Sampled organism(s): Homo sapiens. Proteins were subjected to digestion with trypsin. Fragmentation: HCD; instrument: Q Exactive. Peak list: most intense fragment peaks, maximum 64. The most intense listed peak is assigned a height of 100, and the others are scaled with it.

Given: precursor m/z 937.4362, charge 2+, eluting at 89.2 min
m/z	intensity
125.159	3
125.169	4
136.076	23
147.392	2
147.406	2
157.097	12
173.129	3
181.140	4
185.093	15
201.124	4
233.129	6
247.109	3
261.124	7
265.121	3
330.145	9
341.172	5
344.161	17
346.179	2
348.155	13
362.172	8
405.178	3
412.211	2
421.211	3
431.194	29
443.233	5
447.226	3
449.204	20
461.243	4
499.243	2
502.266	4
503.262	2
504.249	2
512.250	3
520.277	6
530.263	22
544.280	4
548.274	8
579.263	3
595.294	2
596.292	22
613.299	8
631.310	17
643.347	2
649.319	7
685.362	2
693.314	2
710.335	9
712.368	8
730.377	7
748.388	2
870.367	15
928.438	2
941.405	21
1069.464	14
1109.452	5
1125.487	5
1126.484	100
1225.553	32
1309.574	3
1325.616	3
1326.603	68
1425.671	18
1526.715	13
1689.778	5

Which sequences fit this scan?
SPYTVTVGQAC[Carbamidomethyl]NPSAC[Carbamidomethyl]R[Label:13C(6)] - 0.99

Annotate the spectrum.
{"136.076": "imm. Y", "157.097": "a2", "173.129": "internal-TV-CO", "181.140": "y1", "185.093": "b2", "201.124": "internal-TV", "233.129": "internal-PY-CO", "247.109": "internal-YT-H2O", "261.124": "internal-PY", "265.121": "internal-YT", "330.145": "b3-H2O", "341.172": "y2", "344.161": "internal-PYT-H2O", "348.155": "b3", "362.172": "internal-PYT", "412.211": "y3", "421.211": "a4", "431.194": "b4-H2O", "449.204": "b4", "461.243": "internal-PYTV", "499.243": "y4", "520.277": "a5", "530.263": "b5-H2O", "548.274": "b5", "579.263": "y5-NH3", "596.292": "y5", "631.310": "b6-H2O", "649.319": "b6", "693.314": "y6-NH3", "710.335": "y6", "730.377": "b7-H2O", "748.388": "b7", "870.367": "y7", "928.438": "precursor-H2O++", "941.405": "y8", "1069.464": "y9", "1109.452": "y10-NH3", "1126.484": "y10", "1225.553": "y11", "1309.574": "y12-NH3", "1326.603": "y12", "1425.671": "y13", "1526.715": "y14", "1689.778": "y15"}

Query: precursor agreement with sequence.
Since the calculated m/z is 937.4350, the error works out to +1.3 ppm.

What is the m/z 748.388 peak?
At m/z 748.388: b7, corresponding to the first 7 residues (SPYTVTV), charge 1+.